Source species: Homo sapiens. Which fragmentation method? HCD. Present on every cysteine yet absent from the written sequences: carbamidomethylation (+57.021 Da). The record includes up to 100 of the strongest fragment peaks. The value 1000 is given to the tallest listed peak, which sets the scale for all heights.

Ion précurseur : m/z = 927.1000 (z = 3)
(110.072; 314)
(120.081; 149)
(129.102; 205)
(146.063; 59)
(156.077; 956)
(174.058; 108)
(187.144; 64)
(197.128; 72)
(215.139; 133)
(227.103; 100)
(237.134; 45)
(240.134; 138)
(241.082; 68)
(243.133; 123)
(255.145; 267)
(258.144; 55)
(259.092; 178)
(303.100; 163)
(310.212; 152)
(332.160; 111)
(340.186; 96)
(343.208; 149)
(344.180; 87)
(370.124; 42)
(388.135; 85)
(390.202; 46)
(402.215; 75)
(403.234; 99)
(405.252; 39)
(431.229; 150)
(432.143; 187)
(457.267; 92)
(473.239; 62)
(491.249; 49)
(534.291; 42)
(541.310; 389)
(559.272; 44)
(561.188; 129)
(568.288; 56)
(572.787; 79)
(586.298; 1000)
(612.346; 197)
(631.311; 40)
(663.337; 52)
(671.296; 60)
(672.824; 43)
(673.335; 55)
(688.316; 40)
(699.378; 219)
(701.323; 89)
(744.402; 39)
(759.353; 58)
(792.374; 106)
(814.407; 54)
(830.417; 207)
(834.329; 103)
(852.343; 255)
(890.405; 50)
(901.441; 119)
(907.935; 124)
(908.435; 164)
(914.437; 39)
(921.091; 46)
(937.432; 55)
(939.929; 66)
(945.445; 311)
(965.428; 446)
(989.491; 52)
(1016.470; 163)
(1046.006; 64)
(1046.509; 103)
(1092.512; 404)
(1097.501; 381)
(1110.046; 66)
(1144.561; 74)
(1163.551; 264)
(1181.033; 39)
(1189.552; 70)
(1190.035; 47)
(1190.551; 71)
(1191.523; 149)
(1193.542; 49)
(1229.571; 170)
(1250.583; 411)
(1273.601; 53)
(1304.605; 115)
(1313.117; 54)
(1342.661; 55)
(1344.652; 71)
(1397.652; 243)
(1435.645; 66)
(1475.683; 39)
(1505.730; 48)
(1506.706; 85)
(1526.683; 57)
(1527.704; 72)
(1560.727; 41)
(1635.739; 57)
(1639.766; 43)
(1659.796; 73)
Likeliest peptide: (ac)-MEEEKYLPELMAEKDSLDPSFVH
Conf.: 99%
Modifications: acetylation on the N-terminus | Theoretical neutral mass: 2778.2768 Da | Cleavages seen: 20 of 22 | Organism: Homo sapiens | Order taken from the database: P8-E9, P19-S20
Annotated peaks:
H immonium 110.072
F immonium 120.081
a1 146.063
y1 156.077
b1 174.058
PE internal 227.103
y2-H2O 237.134
EK-H2O internal 240.134
EE-H2O internal 241.082
EL internal 243.133
y2 255.145
EK internal 258.144
EE internal 259.092
b2 303.100
PSF internal 332.160
LPE internal 340.186
EEE-H2O internal 370.124
EEE internal 388.135
y3 402.215
KYL internal 405.252
PSFV internal 431.229
b3 432.143
EKYL internal 534.291
b4 561.188
y5-H2O 568.288
y10++ 572.787
y5 586.298
y12++ 672.824
y6 701.323
y7 814.407
b6-H2O 834.329
b6 852.343
y8 901.441
y16++ 907.935
y16++ M+1 908.435
precursor-H2O+++ 921.091
a7 937.432
b15++ 939.929
b7 965.428
y9 1016.470
y18++ 1046.006
y18++ M+1 1046.509
b18++ 1097.501
y19++ 1110.046
y10 1144.561
b20-NH3++ 1181.033
b20++ 1189.552
b9 1191.523
y11 1273.601
b10 1304.605
y12 1344.652
b11 1435.645
y13 1475.683
b13 1635.739
Likely co-fragmented peptide: LTLEFSAFDMSAPTPAR (2+, m/z 927.46): b2 215.139, y3 343.208, b4 457.267, y5 541.310, y6 612.346, y7 699.378, y8 830.417, y9 945.445, y10 1092.512, y11 1163.551, y12 1250.583, y13 1397.652